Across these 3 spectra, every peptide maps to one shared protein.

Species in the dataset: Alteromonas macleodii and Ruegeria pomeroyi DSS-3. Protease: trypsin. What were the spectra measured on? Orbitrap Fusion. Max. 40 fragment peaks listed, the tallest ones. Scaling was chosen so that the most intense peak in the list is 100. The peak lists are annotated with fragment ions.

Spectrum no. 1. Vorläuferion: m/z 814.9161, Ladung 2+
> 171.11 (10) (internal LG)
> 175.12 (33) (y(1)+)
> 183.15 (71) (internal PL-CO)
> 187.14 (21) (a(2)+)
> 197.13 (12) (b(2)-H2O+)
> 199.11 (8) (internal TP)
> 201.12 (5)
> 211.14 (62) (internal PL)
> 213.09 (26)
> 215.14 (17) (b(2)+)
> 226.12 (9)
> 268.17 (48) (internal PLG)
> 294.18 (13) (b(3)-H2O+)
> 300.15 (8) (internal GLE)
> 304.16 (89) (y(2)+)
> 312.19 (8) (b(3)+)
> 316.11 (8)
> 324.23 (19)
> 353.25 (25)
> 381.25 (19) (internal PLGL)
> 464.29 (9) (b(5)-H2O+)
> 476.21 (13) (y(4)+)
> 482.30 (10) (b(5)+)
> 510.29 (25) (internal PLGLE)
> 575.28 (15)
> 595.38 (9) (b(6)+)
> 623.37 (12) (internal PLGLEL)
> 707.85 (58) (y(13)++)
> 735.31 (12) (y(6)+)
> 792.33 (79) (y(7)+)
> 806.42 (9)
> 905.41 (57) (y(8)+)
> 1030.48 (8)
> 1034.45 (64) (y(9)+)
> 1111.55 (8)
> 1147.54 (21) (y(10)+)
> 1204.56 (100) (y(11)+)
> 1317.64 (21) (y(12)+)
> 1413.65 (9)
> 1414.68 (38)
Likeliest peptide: LTPLGLELGC[Carbamidomethyl]VGDER (secure, 99%)

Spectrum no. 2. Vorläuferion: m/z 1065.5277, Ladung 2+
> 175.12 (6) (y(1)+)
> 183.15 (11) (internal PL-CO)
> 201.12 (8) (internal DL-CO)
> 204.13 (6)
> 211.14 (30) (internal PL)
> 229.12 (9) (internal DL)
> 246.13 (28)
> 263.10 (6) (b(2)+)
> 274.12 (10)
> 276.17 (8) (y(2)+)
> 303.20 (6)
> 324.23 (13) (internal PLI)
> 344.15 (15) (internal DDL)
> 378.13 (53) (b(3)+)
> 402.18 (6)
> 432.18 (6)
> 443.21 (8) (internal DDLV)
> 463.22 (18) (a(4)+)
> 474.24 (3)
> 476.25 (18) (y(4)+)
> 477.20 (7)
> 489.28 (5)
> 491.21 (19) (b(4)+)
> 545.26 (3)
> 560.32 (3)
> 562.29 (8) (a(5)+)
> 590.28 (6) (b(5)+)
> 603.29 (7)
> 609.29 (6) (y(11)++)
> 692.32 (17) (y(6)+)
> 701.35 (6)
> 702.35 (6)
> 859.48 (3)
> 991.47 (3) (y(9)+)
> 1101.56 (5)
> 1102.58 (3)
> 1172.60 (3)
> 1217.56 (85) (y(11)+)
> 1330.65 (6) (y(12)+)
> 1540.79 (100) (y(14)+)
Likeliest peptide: FDDLVPLIPELADTDAETR (secure, 99%)

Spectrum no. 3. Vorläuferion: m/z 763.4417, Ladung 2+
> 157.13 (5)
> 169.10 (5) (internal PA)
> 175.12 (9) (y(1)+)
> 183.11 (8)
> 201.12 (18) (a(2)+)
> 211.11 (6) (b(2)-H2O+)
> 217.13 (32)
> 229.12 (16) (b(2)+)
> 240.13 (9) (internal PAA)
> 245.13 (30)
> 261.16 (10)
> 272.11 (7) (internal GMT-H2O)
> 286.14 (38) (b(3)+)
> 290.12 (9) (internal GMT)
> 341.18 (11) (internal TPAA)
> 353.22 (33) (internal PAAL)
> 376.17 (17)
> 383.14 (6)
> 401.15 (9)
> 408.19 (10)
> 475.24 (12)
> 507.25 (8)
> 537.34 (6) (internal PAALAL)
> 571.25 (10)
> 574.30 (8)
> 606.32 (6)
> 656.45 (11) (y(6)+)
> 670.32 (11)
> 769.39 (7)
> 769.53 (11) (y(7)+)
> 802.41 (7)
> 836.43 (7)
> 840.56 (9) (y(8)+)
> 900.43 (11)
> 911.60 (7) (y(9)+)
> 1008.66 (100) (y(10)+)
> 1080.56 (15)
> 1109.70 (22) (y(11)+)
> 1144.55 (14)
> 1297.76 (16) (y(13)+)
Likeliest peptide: VEGMTPAALALILAR (secure, 99%)

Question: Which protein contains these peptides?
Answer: tRNA uridine 5-carboxymethylaminomethyl modification enzyme MnmG (mnmG, Q5LWF3, Ruegeria pomeroyi).

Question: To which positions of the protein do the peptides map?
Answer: LTPLGLELGCVGDER (446-460), FDDLVPLIPELADTDAETR (515-533), VEGMTPAALALILAR (598-612).

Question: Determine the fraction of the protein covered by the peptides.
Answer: Sequence coverage: 49/622 residues, 8%.